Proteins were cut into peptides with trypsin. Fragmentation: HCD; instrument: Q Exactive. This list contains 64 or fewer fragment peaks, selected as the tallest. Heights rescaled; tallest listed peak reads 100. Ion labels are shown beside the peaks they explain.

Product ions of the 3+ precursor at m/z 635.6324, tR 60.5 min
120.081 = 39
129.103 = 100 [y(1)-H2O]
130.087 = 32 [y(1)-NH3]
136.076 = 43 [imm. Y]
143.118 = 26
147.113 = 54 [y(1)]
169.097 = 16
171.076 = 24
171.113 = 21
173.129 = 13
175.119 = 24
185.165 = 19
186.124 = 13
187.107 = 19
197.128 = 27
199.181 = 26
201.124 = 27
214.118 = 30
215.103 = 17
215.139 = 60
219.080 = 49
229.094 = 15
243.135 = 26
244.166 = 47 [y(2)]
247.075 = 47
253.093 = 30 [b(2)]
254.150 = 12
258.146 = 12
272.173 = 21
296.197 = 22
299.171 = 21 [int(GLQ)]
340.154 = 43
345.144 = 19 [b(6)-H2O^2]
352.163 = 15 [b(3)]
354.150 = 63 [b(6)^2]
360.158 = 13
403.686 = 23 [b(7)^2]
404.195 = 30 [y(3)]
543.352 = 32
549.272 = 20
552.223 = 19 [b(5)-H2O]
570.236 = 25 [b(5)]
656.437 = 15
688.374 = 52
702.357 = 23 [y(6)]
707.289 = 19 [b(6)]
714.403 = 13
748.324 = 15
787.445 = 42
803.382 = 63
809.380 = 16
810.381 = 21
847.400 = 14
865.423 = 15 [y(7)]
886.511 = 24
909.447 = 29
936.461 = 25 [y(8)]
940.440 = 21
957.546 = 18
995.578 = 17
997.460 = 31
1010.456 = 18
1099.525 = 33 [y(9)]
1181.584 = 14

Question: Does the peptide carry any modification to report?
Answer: Yes, the peptide is modified: carbamidomethylation on C14.

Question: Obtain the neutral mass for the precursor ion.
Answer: 1903.875 Da, where the mass equals 3 times (m/z − 1.00728).

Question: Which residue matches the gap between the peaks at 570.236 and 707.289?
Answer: Taking the difference yields 137.053, in agreement with histidine (H), residue mass 137.059.

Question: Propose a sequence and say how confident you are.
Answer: HDVMSHVYAYGLQC[Carbamidomethyl]PK, almost certain

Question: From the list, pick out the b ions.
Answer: b2, b3, b5, b6 and b7.

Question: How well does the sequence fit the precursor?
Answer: Calc. m/z 635.6309, error +2.3 ppm.